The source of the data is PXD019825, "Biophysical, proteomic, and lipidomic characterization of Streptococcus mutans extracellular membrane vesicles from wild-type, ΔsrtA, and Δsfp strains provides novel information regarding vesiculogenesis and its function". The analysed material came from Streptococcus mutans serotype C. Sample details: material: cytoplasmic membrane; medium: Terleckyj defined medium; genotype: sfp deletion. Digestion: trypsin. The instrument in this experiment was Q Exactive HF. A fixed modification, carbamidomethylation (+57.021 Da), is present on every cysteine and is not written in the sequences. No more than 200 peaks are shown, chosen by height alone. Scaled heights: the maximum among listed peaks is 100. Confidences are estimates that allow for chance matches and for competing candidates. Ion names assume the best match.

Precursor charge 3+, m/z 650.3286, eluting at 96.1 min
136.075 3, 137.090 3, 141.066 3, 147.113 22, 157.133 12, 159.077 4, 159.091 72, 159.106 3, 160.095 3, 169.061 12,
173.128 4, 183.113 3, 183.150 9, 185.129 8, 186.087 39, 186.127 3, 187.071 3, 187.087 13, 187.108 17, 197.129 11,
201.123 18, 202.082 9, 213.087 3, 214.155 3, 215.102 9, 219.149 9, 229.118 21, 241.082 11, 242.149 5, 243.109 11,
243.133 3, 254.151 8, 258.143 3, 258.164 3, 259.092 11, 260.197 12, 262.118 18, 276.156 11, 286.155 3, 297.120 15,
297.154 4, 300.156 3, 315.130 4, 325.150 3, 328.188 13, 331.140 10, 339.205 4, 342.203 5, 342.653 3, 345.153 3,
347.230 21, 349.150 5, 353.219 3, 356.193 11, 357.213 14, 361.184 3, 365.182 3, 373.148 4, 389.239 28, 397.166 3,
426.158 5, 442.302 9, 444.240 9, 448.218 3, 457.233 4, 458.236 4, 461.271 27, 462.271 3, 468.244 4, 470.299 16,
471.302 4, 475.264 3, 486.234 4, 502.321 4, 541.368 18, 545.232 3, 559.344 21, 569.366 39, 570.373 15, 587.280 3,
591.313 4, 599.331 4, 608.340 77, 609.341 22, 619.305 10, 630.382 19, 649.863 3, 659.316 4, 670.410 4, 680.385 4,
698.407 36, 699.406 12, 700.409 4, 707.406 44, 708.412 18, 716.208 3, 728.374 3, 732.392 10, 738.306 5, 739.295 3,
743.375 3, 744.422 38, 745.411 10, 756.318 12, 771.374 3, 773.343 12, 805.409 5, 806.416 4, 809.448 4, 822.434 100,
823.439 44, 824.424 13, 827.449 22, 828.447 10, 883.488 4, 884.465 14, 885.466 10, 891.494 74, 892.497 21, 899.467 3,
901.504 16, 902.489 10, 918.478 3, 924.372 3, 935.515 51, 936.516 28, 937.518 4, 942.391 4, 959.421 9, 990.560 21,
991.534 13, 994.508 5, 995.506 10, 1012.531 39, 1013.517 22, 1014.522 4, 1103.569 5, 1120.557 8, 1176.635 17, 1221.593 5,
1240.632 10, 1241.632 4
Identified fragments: y1 +K (147.113); y2 +E (276.156); y3 +L (389.239); y4 +I (502.321); y5 +G (559.344); y6 +A (630.382); y7 +N (744.422); y8 +F (891.494); y9 +V (990.560); y10 +W (1176.635); b2 +IA (185.129); b3 +D (300.156); b8 (773.343); b9 +W (959.421); y2-H2O (258.143); b8-NH3 (756.318); b9-NH3 (942.391); a2 (157.133); internal AGI (242.149); internal NAG (243.109); internal SAW (345.153); internal NAGI (356.193); internal VFN (361.184); immonium W (159.091); immonium W 13C (160.095); y8 13C (892.497)
Putative peptide: IADSNNSAWVFNAGILEK - 99%
Mods: none
Formula: C87H133N23O28
Precursor error: -2.6 ppm
Share of listed intensity explained: 25%
Cleavages seen: 12 of 17
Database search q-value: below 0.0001
Source protein: Mid-cell-anchored protein Z (mapZ, Q8DVK9)
Location: 441-458
Order not shown by the fragments: I1-A2, S4-A8
Apparently also in the isolation window: KLDLVEEGQLDVFNSLK (3+, m/z 649.69): y2 (260.197); y3 (347.230); b3 (357.213); y4 (461.271); b4 (470.299); b5 (569.366); y5 (608.340); b6 (698.407); y6 (707.406); y7 (822.434); b7 (827.449); y8 (935.515); b9 (1012.531)